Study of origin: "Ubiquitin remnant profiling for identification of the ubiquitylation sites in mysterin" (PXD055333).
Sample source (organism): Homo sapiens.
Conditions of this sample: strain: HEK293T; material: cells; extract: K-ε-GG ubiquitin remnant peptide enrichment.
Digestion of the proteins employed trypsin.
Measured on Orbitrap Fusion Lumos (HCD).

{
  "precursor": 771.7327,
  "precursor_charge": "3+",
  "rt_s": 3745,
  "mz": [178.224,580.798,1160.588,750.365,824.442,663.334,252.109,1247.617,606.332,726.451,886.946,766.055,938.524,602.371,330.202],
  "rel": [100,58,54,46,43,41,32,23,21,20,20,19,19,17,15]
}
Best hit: NHLLQFALESPAK[GG]SPASSSSK
Estimated confidence: probable, 90%
Mods: a diglycine remnant of ubiquitin on K13
Calculated mass: 2312.1761 Da
Share of listed intensity explained: 64%
Backbone bonds with an ion: 7 of 20
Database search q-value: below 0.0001
Protein: E3 ubiquitin-protein ligase RAD18 (RAD18, Q9NS91)
Position in protein: 90-110
Taxon: Homo sapiens
Measured neutral mass: 2312.176 Da
Fragment assignments: {"b2": 252.109, "y11++": 580.798, "b5": 606.332, "y7": 663.334, "y8": 750.365, "precursor-NH3+++": 766.055, "b7": 824.442, "y11": 1160.588, "y12": 1247.617}